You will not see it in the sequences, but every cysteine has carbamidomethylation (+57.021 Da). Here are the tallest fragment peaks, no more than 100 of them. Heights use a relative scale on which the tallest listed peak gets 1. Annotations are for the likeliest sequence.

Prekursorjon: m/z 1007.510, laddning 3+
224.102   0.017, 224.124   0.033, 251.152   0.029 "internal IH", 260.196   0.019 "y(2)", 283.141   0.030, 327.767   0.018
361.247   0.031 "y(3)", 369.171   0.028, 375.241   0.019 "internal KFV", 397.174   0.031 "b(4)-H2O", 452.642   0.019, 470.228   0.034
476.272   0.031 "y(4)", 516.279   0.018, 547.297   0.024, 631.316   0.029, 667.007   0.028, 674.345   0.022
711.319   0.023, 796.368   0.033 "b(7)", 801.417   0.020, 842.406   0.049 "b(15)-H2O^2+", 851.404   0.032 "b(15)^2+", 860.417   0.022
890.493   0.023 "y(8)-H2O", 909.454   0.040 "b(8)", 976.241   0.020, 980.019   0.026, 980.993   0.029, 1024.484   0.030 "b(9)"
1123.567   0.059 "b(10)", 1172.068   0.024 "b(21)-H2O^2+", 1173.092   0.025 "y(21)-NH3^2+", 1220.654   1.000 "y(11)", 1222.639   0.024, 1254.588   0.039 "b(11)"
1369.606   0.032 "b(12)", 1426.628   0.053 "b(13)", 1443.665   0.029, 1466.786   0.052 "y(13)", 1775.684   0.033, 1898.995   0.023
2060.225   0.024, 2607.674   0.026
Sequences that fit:
#1 EGVEMIHLDVMDGKFVPNTTFLADTIK, 0.99
Theoretical neutral mass: 3019.5035 Da
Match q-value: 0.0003
Protein's organism: Nitrososphaera viennensis
Observed mass: 3019.508 Da

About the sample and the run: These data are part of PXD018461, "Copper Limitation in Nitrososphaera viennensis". This sample is of Nitrososphaera viennensis EN76 origin. Digestion of the proteins employed trypsin. Which instrument? Q Exactive Plus. These are deconvoluted peaks, so an ion of higher charge, the precursor included, can appear at its 1+ m/z.